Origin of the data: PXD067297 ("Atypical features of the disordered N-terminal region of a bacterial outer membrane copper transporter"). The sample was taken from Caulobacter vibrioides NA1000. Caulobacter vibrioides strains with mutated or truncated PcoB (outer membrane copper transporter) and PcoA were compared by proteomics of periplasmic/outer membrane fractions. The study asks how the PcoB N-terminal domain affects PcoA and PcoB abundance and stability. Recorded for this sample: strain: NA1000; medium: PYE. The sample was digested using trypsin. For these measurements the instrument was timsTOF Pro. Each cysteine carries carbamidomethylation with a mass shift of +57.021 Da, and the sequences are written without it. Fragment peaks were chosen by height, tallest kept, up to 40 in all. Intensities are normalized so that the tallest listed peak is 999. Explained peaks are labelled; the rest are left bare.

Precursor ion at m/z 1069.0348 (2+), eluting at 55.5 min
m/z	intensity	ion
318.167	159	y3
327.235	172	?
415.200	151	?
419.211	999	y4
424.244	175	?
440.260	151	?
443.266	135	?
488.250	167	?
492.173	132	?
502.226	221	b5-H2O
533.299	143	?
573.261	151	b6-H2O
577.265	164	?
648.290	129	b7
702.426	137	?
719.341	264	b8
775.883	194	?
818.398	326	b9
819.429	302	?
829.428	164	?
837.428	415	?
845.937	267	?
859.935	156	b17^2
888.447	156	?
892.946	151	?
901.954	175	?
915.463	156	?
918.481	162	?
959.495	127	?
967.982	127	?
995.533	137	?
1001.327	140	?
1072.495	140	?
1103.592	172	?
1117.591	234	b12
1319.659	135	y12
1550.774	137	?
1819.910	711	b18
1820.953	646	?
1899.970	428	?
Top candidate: SVFADAGAVVVTHYMGLTVAE
How sure: favoured, 70%
Measured neutral mass: 2136.055 Da